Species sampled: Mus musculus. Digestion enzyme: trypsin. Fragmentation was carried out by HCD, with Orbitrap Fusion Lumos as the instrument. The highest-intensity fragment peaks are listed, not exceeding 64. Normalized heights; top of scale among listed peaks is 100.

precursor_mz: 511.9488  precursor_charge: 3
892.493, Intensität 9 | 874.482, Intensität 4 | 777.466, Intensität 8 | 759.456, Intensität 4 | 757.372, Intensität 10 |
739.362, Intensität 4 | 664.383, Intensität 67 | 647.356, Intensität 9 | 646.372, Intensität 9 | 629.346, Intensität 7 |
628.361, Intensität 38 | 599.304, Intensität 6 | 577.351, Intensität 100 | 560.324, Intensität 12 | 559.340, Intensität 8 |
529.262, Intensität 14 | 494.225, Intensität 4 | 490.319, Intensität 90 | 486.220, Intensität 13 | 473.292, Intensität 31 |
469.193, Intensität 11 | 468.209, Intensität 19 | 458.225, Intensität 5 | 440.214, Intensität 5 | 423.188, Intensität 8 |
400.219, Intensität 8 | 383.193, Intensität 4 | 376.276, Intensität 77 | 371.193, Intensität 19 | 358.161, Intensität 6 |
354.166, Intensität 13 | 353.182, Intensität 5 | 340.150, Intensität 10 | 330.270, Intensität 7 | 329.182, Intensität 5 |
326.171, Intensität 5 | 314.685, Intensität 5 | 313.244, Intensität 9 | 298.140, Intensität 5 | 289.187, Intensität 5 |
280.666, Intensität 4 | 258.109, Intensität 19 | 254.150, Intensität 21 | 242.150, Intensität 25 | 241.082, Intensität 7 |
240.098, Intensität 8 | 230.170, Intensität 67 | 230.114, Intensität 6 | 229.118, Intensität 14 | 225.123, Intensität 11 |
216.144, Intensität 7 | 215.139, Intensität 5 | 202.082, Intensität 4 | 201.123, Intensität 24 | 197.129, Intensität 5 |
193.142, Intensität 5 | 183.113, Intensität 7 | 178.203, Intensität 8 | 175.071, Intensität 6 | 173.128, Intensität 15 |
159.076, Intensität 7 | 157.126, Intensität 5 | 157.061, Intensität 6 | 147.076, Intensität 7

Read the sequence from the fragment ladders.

The neutral mass of the precursor (m/z 511.9488, 3+) is 1532.825 Da.

y ladder from the C-terminus, baseline water + proton = 19.018:
y1 376.276: +357.258 = K(+229.16)
y2 490.319: +114.043 = N
y3 577.351: +87.032 = S
y4 664.383: +87.032 = S
y5 777.466: +113.083 = L/I
y6 892.493: +115.027 = D
Gap between the last y ion and the whole peptide (MH+): 641.34 = an unread stretch

b-ion series, N-terminus onward, starting at 1.007 (a proton):
b2 159.076: +158.069 = perhaps A + S, or G + T (order unknown)
b4 400.219: +241.143 = perhaps L/I + Q (order unknown)
b5 529.262: +129.043 = E
b7 757.372: +228.110 = perhaps D + L/I, or E + V, or M + P (order unknown)

Joining the ladders at b 529.262 and y 892.493: 113.08 = L/I

Partial sequence: (158.069 Da)(241.143 Da)ELDLSSNK[TMT6plex]. L = Leu or Ile.

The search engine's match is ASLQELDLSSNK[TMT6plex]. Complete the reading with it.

AS accounts for the 158.069 gap (calc. 158.069).
LQ accounts for the 241.143 gap (calc. 241.143).
Calculated mass 1532.825 Da; observed 1532.825 Da.

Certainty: high, 99%
Matched peaks: 147.076 = int(SS-CO) | 157.061 = int(SS-H2O) | 159.076 = b2 | 173.128 = int(SL-CO) | 175.071 = int(SS) | 183.113 = int(SL-H2O) | 201.123 = int(SL) | 202.082 = int(SN) | 229.118 = int(LD) | 230.114 = int(QE-CO) | 230.170 = cleaved tag | 240.098 = int(QE-H2O) | 242.150 = int(LQ) | 254.150 = b3-H2O | 258.109 = int(QE) | 280.666 = y3-NH3++ | 329.182 = int(SLQ) | 340.150 = int(ELD-H2O) | 353.182 = int(LQE-H2O) | 358.161 = int(ELD) | 371.193 = int(LQE) | 376.276 = y1 | 383.193 = b4-NH3 | 400.219 = b4 | 458.225 = int(SLQE) | 473.292 = y2-NH3 | 486.220 = int(QELD) | 490.319 = y2 | 529.262 = b5 | 559.340 = y3-H2O | 560.324 = y3-NH3 | 577.351 = y3 | 646.372 = y4-H2O | 647.356 = y4-NH3 | 664.383 = y4 | 739.362 = b7-H2O | 757.372 = b7 | 759.456 = y5-H2O | 777.466 = y5 | 874.482 = y6-H2O | 892.493 = y6